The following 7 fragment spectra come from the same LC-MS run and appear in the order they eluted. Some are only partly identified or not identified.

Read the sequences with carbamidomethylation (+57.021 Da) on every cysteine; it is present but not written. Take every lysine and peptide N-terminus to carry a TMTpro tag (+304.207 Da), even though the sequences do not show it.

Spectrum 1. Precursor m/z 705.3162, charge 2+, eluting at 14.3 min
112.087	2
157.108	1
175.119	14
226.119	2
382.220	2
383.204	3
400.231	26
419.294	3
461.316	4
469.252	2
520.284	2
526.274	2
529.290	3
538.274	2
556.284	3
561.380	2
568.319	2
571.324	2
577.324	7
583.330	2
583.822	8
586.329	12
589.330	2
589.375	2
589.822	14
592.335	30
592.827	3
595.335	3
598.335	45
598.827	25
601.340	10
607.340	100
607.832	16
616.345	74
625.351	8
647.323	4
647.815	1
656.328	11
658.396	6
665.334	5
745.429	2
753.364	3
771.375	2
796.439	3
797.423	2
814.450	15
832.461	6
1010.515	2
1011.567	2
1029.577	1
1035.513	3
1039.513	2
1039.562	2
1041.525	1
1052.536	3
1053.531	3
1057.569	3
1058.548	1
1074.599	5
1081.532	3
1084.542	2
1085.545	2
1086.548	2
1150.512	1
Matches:
* RGAS(+79.97)SS(+79.97)PQR (good)
Theoretical neutral mass: 1408.6186 Da | Precursor error: -0.5 ppm | Residues the ladder does not order: G2-A3, S4-S6, P7-Q8
Interpreted peaks:
112.087	2	imm R-NH3
157.108	1	y1-H2O
175.119	14	y1
226.119	2	none
382.220	2	y3-H2O
383.204	3	y3-NH3
400.231	26	y3
419.294	3	none
461.316	4	b1
469.252	2	y4-H3PO4
520.284	2	none
526.274	2	none
529.290	3	none
538.274	2	none
556.284	3	y5-H3PO4
561.380	2	a3
568.319	2	none
571.324	2	none
577.324	7	none
583.330	2	none
583.822	8	none
586.329	12	none
589.330	2	none
589.375	2	b3
589.822	14	none
592.335	30	none
592.827	3	none
595.335	3	none
598.335	45	none
598.827	25	none
601.340	10	none
607.340	100	none
607.832	16	none
616.345	74	none
625.351	8	none
647.323	4	none
647.815	1	none
656.328	11	prec-H3PO4 2+
658.396	6	b4-H3PO4
665.334	5	none
745.429	2	b5-H3PO4
753.364	3	none
771.375	2	none
796.439	3	none
797.423	2	none
814.450	15	none
832.461	6	none
1010.515	2	none
1011.567	2	none
1029.577	1	none
1035.513	3	none
1039.513	2	none
1039.562	2	none
1041.525	1	none
1052.536	3	none
1053.531	3	none
1057.569	3	none
1058.548	1	none
1074.599	5	none
1081.532	3	none
1084.542	2	none
1085.545	2	none
1086.548	2	none
1150.512	1	none

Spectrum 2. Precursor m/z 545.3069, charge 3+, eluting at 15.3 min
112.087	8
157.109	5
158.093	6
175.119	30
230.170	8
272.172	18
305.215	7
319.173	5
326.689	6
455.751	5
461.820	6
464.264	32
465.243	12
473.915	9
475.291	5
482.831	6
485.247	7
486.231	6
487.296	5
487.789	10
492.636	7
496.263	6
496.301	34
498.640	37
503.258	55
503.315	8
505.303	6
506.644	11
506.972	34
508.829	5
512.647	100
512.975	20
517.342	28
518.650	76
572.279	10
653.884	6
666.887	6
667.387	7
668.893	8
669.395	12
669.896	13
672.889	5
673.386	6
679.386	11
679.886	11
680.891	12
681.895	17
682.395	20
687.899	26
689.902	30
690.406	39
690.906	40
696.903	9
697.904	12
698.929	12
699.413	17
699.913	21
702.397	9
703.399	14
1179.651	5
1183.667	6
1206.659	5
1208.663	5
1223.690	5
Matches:
* AKRS(+79.97)PSGSR (firm)
Theoretical neutral mass: 1632.8958 Da | Precursor error: +1.9 ppm | Residues the ladder does not order: A1-R3, P5-S6, G7-S8
Interpreted peaks:
112.087	8	imm R-NH3
157.109	5	y1-H2O
158.093	6	y1-NH3
175.119	30	y1
230.170	8	none
272.172	18	none
305.215	7	tag ion
319.173	5	y3
326.689	6	none
455.751	5	none
461.820	6	none
464.264	32	none
465.243	12	none
473.915	9	none
475.291	5	none
482.831	6	b3 2+
485.247	7	y5-H2O
486.231	6	y5-NH3
487.296	5	none
487.789	10	none
492.636	7	none
496.263	6	none
496.301	34	none
498.640	37	none
503.258	55	y5
503.315	8	none
505.303	6	none
506.644	11	none
506.972	34	none
508.829	5	none
512.647	100	prec-H3PO4 3+
512.975	20	none
517.342	28	b4-H3PO4 2+
518.650	76	none
572.279	10	y6-H3PO4
653.884	6	none
666.887	6	none
667.387	7	none
668.893	8	none
669.395	12	none
669.896	13	none
672.889	5	none
673.386	6	none
679.386	11	none
679.886	11	none
680.891	12	none
681.895	17	none
682.395	20	none
687.899	26	none
689.902	30	none
690.406	39	none
690.906	40	none
696.903	9	none
697.904	12	none
698.929	12	none
699.413	17	none
699.913	21	none
702.397	9	none
703.399	14	none
1179.651	5	none
1183.667	6	none
1206.659	5	none
1208.663	5	none
1223.690	5	none

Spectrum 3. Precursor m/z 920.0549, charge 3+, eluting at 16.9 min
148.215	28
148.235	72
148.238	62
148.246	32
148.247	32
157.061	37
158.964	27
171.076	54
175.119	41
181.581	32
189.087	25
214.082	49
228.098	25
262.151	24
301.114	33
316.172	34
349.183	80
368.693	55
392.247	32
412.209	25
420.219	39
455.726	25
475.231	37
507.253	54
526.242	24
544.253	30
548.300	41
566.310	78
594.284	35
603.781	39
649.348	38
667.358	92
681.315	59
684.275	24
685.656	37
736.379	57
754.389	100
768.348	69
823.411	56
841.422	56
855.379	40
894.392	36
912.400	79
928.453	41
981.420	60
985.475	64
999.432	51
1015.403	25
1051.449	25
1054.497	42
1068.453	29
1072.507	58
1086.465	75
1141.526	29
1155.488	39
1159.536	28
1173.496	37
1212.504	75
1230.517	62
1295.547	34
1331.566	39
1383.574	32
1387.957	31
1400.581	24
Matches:
* SSSTSSSGSSTS(+79.97)TGSSSGSSSSSASSR (fair)
* SSSTSSSGSST(+79.97)STGSSSGSSSSSASSR (speculative)
* SSSTSSSGSSTST(+79.97)GSSSGSSSSSASSR (speculative)
The peaks do not settle the modification site.
Interpreted peaks (best match):
148.215	28	none
148.235	72	none
148.238	62	none
148.246	32	none
148.247	32	none
157.061	37	none
158.964	27	none
171.076	54	internal ST-H2O
175.119	41	y1
181.581	32	none
189.087	25	internal ST
214.082	49	none
228.098	25	none
262.151	24	y2
301.114	33	none
316.172	34	none
349.183	80	y3
368.693	55	none
392.247	32	b1
412.209	25	none
420.219	39	y4
455.726	25	none
475.231	37	none
507.253	54	y5
526.242	24	none
544.253	30	none
548.300	41	b3-H2O
566.310	78	b3
594.284	35	y6
603.781	39	none
649.348	38	b4-H2O
667.358	92	b4
681.315	59	y7
684.275	24	none
685.656	37	none
736.379	57	b5-H2O
754.389	100	b5
768.348	69	y8
823.411	56	b6-H2O
841.422	56	b6
855.379	40	y9
894.392	36	y10-H2O
912.400	79	y10
928.453	41	b7
981.420	60	y11-H2O
985.475	64	b8
999.432	51	y11
1015.403	25	none
1051.449	25	none
1054.497	42	b9-H2O
1068.453	29	y12-H2O
1072.507	58	b9
1086.465	75	y12
1141.526	29	b10-H2O
1155.488	39	y13-H2O
1159.536	28	b10
1173.496	37	y13
1212.504	75	y14-H2O
1230.517	62	y14
1295.547	34	none
1331.566	39	y15
1383.574	32	none
1387.957	31	none
1400.581	24	y16-H3PO4

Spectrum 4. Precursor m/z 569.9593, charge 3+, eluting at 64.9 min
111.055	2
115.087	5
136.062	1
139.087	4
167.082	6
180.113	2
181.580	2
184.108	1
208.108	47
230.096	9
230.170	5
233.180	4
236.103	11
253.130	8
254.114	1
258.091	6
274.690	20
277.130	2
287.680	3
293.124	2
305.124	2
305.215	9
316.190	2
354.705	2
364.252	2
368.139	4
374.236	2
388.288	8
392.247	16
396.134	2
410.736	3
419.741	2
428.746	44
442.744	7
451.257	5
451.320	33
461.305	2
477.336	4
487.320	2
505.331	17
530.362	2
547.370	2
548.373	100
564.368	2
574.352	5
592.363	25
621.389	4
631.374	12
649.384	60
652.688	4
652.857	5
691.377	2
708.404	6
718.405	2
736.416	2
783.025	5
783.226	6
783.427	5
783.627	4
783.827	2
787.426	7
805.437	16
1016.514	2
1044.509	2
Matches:
* SLSGSS(+79.97)PCPK (firm)
Theoretical neutral mass: 1706.8560 Da | Precursor error: +0.1 ppm | Residues the ladder does not order: S6-P7
Interpreted peaks:
111.055	2	none
115.087	5	none
136.062	1	none
139.087	4	none
167.082	6	none
180.113	2	none
181.580	2	none
184.108	1	none
208.108	47	none
230.096	9	internal PC-CO
230.170	5	none
233.180	4	none
236.103	11	none
253.130	8	none
254.114	1	none
258.091	6	internal PC
274.690	20	y2 2+
277.130	2	none
287.680	3	none
293.124	2	none
305.124	2	none
305.215	9	tag ion
316.190	2	none
354.705	2	y3 2+
364.252	2	a1
368.139	4	none
374.236	2	none
388.288	8	none
392.247	16	b1
396.134	2	none
410.736	3	none
419.741	2	none
428.746	44	none
442.744	7	none
451.257	5	none
451.320	33	y1
461.305	2	none
477.336	4	a2
487.320	2	b2-H2O
505.331	17	b2
530.362	2	y2-H2O
547.370	2	none
548.373	100	y2
564.368	2	a3
574.352	5	b3-H2O
592.363	25	b3
621.389	4	a4
631.374	12	b4-H2O
649.384	60	b4
652.688	4	none
652.857	5	none
691.377	2	y3-NH3
708.404	6	y3
718.405	2	b5-H2O
736.416	2	b5
783.025	5	none
783.226	6	none
783.427	5	none
783.627	4	none
783.827	2	none
787.426	7	none
805.437	16	b6-H3PO4
1016.514	2	none
1044.509	2	none

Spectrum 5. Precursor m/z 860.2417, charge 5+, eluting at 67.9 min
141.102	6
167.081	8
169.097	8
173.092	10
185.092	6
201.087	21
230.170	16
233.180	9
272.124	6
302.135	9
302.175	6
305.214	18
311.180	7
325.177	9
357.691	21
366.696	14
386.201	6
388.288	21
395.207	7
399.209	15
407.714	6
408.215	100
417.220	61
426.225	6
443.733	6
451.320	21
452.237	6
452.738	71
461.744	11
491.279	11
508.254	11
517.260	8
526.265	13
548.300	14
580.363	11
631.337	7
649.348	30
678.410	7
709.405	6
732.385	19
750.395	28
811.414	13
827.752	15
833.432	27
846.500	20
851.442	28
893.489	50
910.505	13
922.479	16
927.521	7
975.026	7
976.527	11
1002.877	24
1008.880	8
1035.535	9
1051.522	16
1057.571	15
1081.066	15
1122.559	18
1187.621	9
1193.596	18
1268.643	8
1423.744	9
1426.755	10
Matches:
* GEGTTTAEAAPATGSKPDEPGKAGET(+79.97)PSEEK (firm)
Theoretical neutral mass: 4296.1793 Da | Precursor error: -1.7 ppm | Residues the ladder does not order: G1-E2, P11-T26, P27-S28
Interpreted peaks:
141.102	6	none
167.081	8	none
169.097	8	none
173.092	10	none
185.092	6	none
201.087	21	none
230.170	16	none
233.180	9	none
272.124	6	internal AEA
302.135	9	internal TAE
302.175	6	none
305.214	18	tag ion
311.180	7	none
325.177	9	none
357.691	21	none
366.696	14	none
386.201	6	none
388.288	21	none
395.207	7	none
399.209	15	none
407.714	6	none
408.215	100	none
417.220	61	none
426.225	6	none
443.733	6	none
451.320	21	y1
452.237	6	none
452.738	71	none
461.744	11	none
491.279	11	b2
508.254	11	none
517.260	8	none
526.265	13	none
548.300	14	b3
580.363	11	y2
631.337	7	b4-H2O
649.348	30	b4
678.410	7	internal TGSK
709.405	6	y3
732.385	19	b5-H2O
750.395	28	b5
811.414	13	none
827.752	15	none
833.432	27	b6-H2O
846.500	20	internal PATGSK
851.442	28	b6
893.489	50	y5
910.505	13	y12-H3PO4 2+
922.479	16	b7
927.521	7	none
975.026	7	y13-H3PO4 2+
976.527	11	y6-H3PO4
1002.877	24	none
1008.880	8	none
1035.535	9	y21 3+
1051.522	16	b8
1057.571	15	none
1081.066	15	y15-H3PO4 2+
1122.559	18	b9
1187.621	9	none
1193.596	18	b10
1268.643	8	none
1423.744	9	none
1426.755	10	none

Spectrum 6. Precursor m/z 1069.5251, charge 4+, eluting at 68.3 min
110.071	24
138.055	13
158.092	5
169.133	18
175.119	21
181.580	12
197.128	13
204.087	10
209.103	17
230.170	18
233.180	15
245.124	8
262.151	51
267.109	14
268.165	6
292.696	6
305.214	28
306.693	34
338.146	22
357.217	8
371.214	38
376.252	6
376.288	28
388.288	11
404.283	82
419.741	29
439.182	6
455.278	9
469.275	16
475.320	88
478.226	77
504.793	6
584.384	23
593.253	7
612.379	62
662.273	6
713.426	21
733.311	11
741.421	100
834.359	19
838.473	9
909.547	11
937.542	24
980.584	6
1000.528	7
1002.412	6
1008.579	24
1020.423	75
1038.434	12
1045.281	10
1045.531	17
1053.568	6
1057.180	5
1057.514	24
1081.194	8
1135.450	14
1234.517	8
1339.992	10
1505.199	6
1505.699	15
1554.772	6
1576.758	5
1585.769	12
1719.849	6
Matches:
* VAHEPVAPPEDKESESEAKVDGETAS(+79.97)DSESR (firm)
Theoretical neutral mass: 4274.0685 Da | Precursor error: +0.6 ppm | Residues the ladder does not order: P8-S26, S28-E29
Interpreted peaks:
110.071	24	imm H
138.055	13	none
158.092	5	y1-NH3
169.133	18	internal PV-CO
175.119	21	y1
181.580	12	none
197.128	13	internal PV
204.087	10	none
209.103	17	internal AH
230.170	18	none
233.180	15	none
245.124	8	y2-NH3
262.151	51	y2
267.109	14	internal HE
268.165	6	internal PVA
292.696	6	none
305.214	28	tag ion
306.693	34	b3 2+
338.146	22	internal AHE
357.217	8	none
371.214	38	b4 2+
376.252	6	none
376.288	28	a1
388.288	11	none
404.283	82	b1
419.741	29	b5 2+
439.182	6	internal PPED
455.278	9	none
469.275	16	b6 2+
475.320	88	b2
478.226	77	y4
504.793	6	b7 2+
584.384	23	a3
593.253	7	y5
612.379	62	b3
662.273	6	y6-H3PO4
713.426	21	a4
733.311	11	y7-H3PO4
741.421	100	b4
834.359	19	y8-H3PO4
838.473	9	b5
909.547	11	a6
937.542	24	b6
980.584	6	a7
1000.528	7	internal PPEDKE
1002.412	6	none
1008.579	24	b7
1020.423	75	y10-H3PO4
1038.434	12	none
1045.281	10	none
1045.531	17	none
1053.568	6	none
1057.180	5	none
1057.514	24	none
1081.194	8	none
1135.450	14	y11-H3PO4
1234.517	8	y12-H3PO4
1339.992	10	none
1505.199	6	none
1505.699	15	none
1554.772	6	none
1576.758	5	none
1585.769	12	none
1719.849	6	none

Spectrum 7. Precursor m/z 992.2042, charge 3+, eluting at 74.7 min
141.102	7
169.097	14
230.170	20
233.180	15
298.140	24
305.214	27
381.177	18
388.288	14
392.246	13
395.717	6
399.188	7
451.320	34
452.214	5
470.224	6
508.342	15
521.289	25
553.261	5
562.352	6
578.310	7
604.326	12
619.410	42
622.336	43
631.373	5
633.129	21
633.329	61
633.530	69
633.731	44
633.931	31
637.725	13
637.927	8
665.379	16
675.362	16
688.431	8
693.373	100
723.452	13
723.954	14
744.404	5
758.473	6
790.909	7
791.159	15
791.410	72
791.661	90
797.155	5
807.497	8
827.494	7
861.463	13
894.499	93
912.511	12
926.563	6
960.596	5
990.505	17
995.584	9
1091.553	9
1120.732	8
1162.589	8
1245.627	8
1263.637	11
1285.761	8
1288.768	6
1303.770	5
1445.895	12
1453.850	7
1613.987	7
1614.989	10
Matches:
* SETAPAETATPAPVEKS(+79.97)PAK (firm)
Theoretical neutral mass: 2973.5882 Da | Precursor error: +0.9 ppm | Residues the ladder does not order: P5-A6, P11-S17, P18-A19
Interpreted peaks:
141.102	7	none
169.097	14	none
230.170	20	none
233.180	15	none
298.140	24	internal PAE
305.214	27	tag ion
381.177	18	none
388.288	14	none
392.246	13	b1
395.717	6	none
399.188	7	internal ETAP
451.320	34	y1
452.214	5	none
470.224	6	internal PAETA
508.342	15	none
521.289	25	b2
553.261	5	none
562.352	6	none
578.310	7	none
604.326	12	b3-H2O
619.410	42	y3
622.336	43	b3
631.373	5	none
633.129	21	none
633.329	61	none
633.530	69	none
633.731	44	none
633.931	31	none
637.725	13	none
637.927	8	none
665.379	16	y6-H2O 2+
675.362	16	b4-H2O
688.431	8	y4-H3PO4
693.373	100	b4
723.452	13	y8-H3PO4 2+
723.954	14	y8-H3PO4 2+ isotope
744.404	5	none
758.473	6	internal PVEK
790.909	7	none
791.159	15	none
791.410	72	none
791.661	90	none
797.155	5	none
807.497	8	y10-H3PO4 2+
827.494	7	none
861.463	13	b6
894.499	93	none
912.511	12	none
926.563	6	internal PAPVEK
960.596	5	none
990.505	17	b7
995.584	9	none
1091.553	9	b8
1120.732	8	y5-H3PO4
1162.589	8	b9
1245.627	8	b10-H2O
1263.637	11	b10
1285.761	8	none
1288.768	6	none
1303.770	5	none
1445.895	12	y8-H3PO4
1453.850	7	none
1613.987	7	y10-H3PO4
1614.989	10	y10-H3PO4 isotope

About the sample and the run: The sample was obtained from Homo sapiens. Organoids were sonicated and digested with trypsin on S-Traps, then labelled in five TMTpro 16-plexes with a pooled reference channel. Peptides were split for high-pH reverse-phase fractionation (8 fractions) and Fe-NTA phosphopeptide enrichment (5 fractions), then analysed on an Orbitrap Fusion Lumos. Recorded for this sample: material: cortical organoids. Protein cleavage by trypsin. MS2 spectra: HCD, acquired on Orbitrap Fusion Lumos.